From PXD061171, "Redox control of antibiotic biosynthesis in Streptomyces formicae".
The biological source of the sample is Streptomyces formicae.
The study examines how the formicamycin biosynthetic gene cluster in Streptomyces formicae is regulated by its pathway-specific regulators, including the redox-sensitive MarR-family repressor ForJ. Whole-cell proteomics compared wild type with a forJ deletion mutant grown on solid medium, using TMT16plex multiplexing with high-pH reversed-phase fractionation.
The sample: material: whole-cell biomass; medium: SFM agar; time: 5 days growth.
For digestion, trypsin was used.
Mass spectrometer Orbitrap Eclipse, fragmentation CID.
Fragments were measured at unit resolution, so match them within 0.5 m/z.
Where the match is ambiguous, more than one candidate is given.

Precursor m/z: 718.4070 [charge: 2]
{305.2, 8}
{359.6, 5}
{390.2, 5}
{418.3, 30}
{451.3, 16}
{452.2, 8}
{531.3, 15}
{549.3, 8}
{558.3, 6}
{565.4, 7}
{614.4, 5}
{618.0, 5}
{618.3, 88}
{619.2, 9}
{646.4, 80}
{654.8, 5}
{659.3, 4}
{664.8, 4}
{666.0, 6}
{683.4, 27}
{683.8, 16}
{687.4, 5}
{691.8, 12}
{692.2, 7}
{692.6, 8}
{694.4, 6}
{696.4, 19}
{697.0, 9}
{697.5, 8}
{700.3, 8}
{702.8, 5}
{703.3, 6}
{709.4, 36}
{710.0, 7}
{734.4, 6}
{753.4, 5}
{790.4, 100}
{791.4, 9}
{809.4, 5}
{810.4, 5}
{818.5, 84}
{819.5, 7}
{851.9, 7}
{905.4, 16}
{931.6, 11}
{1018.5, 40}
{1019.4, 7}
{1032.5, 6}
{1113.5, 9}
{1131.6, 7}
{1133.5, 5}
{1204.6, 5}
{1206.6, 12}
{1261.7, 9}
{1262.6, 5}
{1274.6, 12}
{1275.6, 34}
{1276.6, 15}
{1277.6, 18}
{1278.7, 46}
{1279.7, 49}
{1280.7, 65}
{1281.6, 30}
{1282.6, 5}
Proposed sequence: [TMTpro]-LLDGDLTTAGR
Reliability: 0.99
Mods: a TMTpro tag on the N-terminus
Chemical formula: C55[13C]7H107N15[15N]2O21
Error: -0.6 ppm
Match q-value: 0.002
Protein: FHA domain-containing protein (KY5_1113c, A0A291Q319)
Taxon: Streptomyces formicae
Termini: one end was not made by the enzyme
Order not shown by the fragments: none
What each peak is: a(1) = 390.2 | b(1) = 418.3 | b(2) = 531.3 | y(6) = 618.3 | y(6)+i = 619.2 | b(3) = 646.4 | b(4) = 703.3 | parent-H2O²⁺ = 709.4 | y(8) = 790.4 | y(8)+i = 791.4 | b(5) = 818.5 | b(5)+i = 819.5 | y(9) = 905.4 | b(6) = 931.6 | y(10) = 1018.5 | y(10)+i = 1019.4 | b(7) = 1032.5 | b(8) = 1133.5 | b(9) = 1204.6 | b(10) = 1261.7 | b(10)+i = 1262.6